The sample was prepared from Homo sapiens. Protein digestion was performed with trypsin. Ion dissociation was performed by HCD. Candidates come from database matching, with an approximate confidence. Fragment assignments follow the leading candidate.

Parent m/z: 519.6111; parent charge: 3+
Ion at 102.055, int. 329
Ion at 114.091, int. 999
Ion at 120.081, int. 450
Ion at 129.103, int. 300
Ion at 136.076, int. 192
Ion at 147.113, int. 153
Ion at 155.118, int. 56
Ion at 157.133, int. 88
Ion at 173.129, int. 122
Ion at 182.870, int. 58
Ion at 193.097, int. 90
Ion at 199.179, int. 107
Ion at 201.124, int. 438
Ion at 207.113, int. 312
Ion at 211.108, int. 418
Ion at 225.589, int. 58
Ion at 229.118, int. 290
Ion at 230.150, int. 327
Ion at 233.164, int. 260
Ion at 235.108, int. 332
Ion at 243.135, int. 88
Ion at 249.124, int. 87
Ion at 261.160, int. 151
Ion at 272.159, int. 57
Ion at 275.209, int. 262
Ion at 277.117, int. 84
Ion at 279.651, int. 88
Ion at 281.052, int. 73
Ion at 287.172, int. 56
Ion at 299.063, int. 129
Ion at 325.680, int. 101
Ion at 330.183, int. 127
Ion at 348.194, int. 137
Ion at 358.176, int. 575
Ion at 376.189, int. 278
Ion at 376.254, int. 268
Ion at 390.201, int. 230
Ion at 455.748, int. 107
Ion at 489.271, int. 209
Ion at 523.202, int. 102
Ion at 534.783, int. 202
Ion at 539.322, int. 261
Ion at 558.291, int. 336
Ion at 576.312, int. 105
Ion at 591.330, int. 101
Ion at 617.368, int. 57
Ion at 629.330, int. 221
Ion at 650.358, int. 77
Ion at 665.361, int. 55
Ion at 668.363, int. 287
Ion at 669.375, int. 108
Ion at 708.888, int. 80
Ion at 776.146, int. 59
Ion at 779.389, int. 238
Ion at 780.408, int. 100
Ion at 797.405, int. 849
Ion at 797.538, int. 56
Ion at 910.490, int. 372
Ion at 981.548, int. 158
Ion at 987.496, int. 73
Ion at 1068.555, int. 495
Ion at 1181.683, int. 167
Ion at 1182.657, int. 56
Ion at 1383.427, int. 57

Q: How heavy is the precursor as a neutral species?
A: The expression (m/z − 1.00728) × 3 evaluates to 1555.811 Da.

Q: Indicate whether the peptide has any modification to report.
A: Yes, modified as follows: acetylation on the N-terminus.

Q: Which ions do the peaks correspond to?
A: 102.055 -> Imm-E; 114.091 -> a1; 120.081 -> Imm-F; 129.103 -> y1-18; 136.076 -> Imm-Y; 147.113 -> y1; 201.124 -> a2; 207.113 -> int. SF-28; 211.108 -> b2-18; 229.118 -> b2; 230.150 -> int. TK; 235.108 -> int. SF; 243.135 -> int. LE; 261.160 -> y4-18^2; 272.159 -> int. LSA; 275.209 -> y2; 325.680 -> y5-18^2; 348.194 -> a3; 358.176 -> b3-18; 376.189 -> b3; 376.254 -> y3; 390.201 -> y6-18^2; 455.748 -> y7^2; 489.271 -> b4; 523.202 -> int. EEYT; 534.783 -> y9^2; 539.322 -> y4; 558.291 -> b5-18; 576.312 -> b5; 591.330 -> y10^2; 629.330 -> b6-18; 650.358 -> y5-18; 668.363 -> y5; 779.389 -> y6-18; 797.405 -> y6; 910.490 -> y7; 1068.555 -> y9

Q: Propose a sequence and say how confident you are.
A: (+42.01)-VSFLSALEEYTKK [0.99]

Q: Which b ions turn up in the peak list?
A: b2, b3, b4 and b5.